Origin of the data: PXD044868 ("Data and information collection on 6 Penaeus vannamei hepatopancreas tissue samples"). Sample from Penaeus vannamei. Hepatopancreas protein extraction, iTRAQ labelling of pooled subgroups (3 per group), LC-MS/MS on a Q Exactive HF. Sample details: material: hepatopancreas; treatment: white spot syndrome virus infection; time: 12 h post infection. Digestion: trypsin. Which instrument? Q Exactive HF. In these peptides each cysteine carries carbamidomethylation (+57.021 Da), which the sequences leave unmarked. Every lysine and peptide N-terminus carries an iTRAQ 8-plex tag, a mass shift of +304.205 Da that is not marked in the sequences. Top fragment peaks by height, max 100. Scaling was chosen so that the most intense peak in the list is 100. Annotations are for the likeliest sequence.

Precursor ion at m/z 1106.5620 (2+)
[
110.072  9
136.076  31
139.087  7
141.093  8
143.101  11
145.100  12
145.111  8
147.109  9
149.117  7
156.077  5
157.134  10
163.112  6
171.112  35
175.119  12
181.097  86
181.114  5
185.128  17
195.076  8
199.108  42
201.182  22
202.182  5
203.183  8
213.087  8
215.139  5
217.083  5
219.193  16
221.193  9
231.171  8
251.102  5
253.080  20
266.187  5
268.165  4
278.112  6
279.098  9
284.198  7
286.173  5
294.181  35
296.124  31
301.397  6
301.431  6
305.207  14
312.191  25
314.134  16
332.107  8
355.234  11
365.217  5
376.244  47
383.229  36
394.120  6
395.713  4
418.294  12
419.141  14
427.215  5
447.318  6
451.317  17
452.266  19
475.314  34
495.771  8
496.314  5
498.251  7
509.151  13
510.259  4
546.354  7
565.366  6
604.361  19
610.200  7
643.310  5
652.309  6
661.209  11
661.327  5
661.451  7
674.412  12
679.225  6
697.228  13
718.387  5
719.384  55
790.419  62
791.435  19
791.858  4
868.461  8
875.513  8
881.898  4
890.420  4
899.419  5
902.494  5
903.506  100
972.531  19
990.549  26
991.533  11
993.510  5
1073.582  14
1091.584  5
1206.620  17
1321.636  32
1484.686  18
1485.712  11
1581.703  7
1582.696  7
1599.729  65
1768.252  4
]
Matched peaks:
y2: 231.171
b1: 376.244
b2: 475.314
b3: 604.361
b4: 719.384
b5: 790.419
b6: 903.506
b7: 990.549
b8: 1091.584
b9: 1206.620
b10: 1321.636
b11: 1484.686
b12: 1599.729
y3-H2O: 284.198
b7-H2O: 972.531
b8-H2O: 1073.582
b12-H2O: 1581.703
a2: 447.318
a6: 875.513
internal TLA-H2O: 268.165
internal TLA: 286.173
internal PTL-H2O: 294.181
internal DPT-H2O: 296.124
internal PTL: 312.191
internal DPT: 314.134
internal TDD: 332.107
internal PTLA: 383.229
internal DDY: 394.120
internal STDD: 419.141
internal DPTL: 427.215
internal PTLAI: 496.314
internal DDYD: 509.151
immonium Y: 136.076
b12-H2O+i: 1582.696
Suggested sequence: AVEDALSTDDYDPTLAIV
Reliability: confident, 99%
Next best: -
Elemental formula: C90[13C]7H154N21[15N]O36
Monoisotopic mass: 2211.1101 Da
Backbone bonds with an ion: 13 of 17
Source protein: Putative mucin-5AC (C7M84_005233, A0A423TI79)
Order not fixed by the main ion series: P13-A16, I17-V18